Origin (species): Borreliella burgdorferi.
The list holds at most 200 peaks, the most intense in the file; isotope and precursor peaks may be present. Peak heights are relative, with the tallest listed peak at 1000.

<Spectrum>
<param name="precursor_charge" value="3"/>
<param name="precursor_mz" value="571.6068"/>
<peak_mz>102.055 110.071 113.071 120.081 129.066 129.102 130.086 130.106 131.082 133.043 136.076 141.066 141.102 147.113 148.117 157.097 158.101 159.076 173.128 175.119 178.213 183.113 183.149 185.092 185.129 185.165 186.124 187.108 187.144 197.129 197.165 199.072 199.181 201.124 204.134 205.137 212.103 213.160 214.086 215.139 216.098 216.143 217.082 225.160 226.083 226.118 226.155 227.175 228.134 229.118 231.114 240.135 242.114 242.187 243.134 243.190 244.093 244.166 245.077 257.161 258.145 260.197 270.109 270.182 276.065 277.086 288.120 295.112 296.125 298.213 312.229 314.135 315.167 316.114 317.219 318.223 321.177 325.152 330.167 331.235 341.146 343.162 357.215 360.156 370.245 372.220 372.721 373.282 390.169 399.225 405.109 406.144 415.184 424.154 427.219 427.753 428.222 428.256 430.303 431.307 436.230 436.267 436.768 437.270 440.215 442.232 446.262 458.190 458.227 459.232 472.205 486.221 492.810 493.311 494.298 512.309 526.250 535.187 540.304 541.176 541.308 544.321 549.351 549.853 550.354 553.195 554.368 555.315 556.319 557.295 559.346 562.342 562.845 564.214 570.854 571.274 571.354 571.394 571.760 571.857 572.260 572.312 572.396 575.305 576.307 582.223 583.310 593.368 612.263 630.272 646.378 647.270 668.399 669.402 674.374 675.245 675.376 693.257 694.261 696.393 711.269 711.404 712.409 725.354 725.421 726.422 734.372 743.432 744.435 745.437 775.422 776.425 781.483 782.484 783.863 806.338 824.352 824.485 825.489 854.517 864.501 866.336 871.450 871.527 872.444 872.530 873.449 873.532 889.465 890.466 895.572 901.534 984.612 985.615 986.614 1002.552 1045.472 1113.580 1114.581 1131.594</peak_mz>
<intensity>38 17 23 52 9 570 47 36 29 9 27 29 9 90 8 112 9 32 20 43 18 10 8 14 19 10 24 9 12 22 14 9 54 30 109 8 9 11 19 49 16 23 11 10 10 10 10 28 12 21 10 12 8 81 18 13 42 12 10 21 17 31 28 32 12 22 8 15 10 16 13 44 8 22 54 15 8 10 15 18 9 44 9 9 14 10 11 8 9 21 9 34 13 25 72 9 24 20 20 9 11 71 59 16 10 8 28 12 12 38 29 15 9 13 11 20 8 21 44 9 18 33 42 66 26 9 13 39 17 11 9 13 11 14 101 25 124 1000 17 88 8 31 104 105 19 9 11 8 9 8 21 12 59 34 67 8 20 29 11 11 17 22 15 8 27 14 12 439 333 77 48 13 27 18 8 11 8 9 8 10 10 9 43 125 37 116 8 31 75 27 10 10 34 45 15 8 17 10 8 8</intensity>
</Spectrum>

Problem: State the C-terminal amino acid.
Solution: Lysine, symbol K.

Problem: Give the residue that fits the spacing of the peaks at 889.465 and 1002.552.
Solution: Observed 113.087, residue mass 113.084, matched to leucine or isoleucine (L/I).

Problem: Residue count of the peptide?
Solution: It has 15 residues.

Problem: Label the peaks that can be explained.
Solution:
  102.055 imm. E
  120.081 imm. F
  129.102 y1-H2O
  130.086 y1-NH3
  130.106 y1-H2O 13C
  131.082 a2
  141.066 b2-H2O
  147.113 y1
  148.117 y1 13C
  159.076 b2
  242.187 y2-H2O
  243.190 y2-H2O 13C
  260.197 y2
  270.109 b3-H2O
  288.120 b3
  331.235 y3
  428.256 y4-H2O
  436.230 y8-H2O++
  446.262 y4
  557.295 y5-H2O
  564.214 b5-H2O
  575.305 y5
  576.307 y5 13C
  582.223 b5
  647.270 b6-CH4SO
  674.374 y6
  675.376 y6 13C
  693.257 b6-H2O
  694.261 b6-H2O 13C
  711.269 b6
  775.422 y7
  776.425 y7 13C
  806.338 b7-H2O
  824.352 b7
  871.450 y8-H2O
  872.444 y8-H2O 13C
  873.449 y8-H2O 13C2
  889.465 y8
  890.466 y8 13C
  1002.552 y9
  1113.580 y10-H2O
  1114.581 y10-H2O 13C
  1131.594 y10

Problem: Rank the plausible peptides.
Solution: GTEFM[Oxidation]EINTVEDAIK
How sure: high, 99%